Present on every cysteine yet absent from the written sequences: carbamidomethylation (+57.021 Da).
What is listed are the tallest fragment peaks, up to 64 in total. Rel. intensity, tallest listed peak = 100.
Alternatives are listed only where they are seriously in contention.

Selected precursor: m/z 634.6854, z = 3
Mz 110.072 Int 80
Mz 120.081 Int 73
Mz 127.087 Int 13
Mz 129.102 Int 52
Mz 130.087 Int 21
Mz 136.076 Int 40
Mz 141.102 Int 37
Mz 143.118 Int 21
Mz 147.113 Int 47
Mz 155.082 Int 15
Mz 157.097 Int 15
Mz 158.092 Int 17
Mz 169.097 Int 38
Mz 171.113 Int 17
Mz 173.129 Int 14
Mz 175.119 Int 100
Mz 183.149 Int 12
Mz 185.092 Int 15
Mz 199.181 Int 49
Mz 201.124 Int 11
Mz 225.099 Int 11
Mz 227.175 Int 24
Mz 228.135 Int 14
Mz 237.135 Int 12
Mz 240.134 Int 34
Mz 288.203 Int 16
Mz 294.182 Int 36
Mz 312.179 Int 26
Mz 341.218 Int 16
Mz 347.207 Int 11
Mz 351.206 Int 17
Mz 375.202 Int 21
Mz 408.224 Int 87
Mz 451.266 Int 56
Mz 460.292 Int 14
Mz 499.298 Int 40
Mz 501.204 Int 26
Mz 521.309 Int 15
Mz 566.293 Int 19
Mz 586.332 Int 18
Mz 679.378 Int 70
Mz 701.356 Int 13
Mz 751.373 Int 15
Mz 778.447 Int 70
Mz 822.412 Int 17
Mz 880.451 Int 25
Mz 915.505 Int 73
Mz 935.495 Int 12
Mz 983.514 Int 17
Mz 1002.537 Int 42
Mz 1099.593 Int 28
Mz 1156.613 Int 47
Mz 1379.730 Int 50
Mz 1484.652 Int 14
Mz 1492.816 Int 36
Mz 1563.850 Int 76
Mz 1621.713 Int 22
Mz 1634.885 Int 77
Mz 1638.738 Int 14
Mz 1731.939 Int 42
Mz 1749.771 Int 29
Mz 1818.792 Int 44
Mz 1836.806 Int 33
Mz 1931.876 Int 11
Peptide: VAPAALLTERPGLYSTSR
ID confidence: fairly high, 90%
Molecular formula: C84H140N24O26
Calculated mass: 1901.0371 Da
Cleavages seen: 7 of 17
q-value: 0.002
Stretches of unproven order: V1-A2, L7-R10, P11-S17
Peaks accounted for:
Mz 110.072 Int 80 unknown
Mz 120.081 Int 73 unknown
Mz 127.087 Int 13 unknown
Mz 129.102 Int 52 unknown
Mz 130.087 Int 21 unknown
Mz 136.076 Int 40 immonium Y
Mz 141.102 Int 37 unknown
Mz 143.118 Int 21 a2
Mz 147.113 Int 47 unknown
Mz 155.082 Int 15 unknown
Mz 157.097 Int 15 unknown
Mz 158.092 Int 17 y1-NH3
Mz 169.097 Int 38 unknown
Mz 171.113 Int 17 b2
Mz 173.129 Int 14 unknown
Mz 175.119 Int 100 y1
Mz 183.149 Int 12 unknown
Mz 185.092 Int 15 unknown
Mz 199.181 Int 49 unknown
Mz 201.124 Int 11 unknown
Mz 225.099 Int 11 unknown
Mz 227.175 Int 24 unknown
Mz 228.135 Int 14 unknown
Mz 237.135 Int 12 unknown
Mz 240.134 Int 34 internal APA
Mz 288.203 Int 16 unknown
Mz 294.182 Int 36 unknown
Mz 312.179 Int 26 unknown
Mz 341.218 Int 16 unknown
Mz 347.207 Int 11 unknown
Mz 351.206 Int 17 unknown
Mz 375.202 Int 21 unknown
Mz 408.224 Int 87 unknown
Mz 451.266 Int 56 unknown
Mz 460.292 Int 14 unknown
Mz 499.298 Int 40 unknown
Mz 501.204 Int 26 unknown
Mz 521.309 Int 15 unknown
Mz 566.293 Int 19 unknown
Mz 586.332 Int 18 unknown
Mz 679.378 Int 70 unknown
Mz 701.356 Int 13 unknown
Mz 751.373 Int 15 unknown
Mz 778.447 Int 70 unknown
Mz 822.412 Int 17 unknown
Mz 880.451 Int 25 y8
Mz 915.505 Int 73 unknown
Mz 935.495 Int 12 unknown
Mz 983.514 Int 17 unknown
Mz 1002.537 Int 42 unknown
Mz 1099.593 Int 28 unknown
Mz 1156.613 Int 47 unknown
Mz 1379.730 Int 50 y12
Mz 1484.652 Int 14 unknown
Mz 1492.816 Int 36 y13
Mz 1563.850 Int 76 y14
Mz 1621.713 Int 22 unknown
Mz 1634.885 Int 77 y15
Mz 1638.738 Int 14 unknown
Mz 1731.939 Int 42 y16
Mz 1749.771 Int 29 unknown
Mz 1818.792 Int 44 unknown
Mz 1836.806 Int 33 unknown
Mz 1931.876 Int 11 unknown

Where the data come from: Species in the dataset: Spodoptera frugiperda and Trichoplusia ni. For digestion, trypsin was used. Peaks come from MaxQuant's processed lists, in which most multiply charged fragments are given as 1+.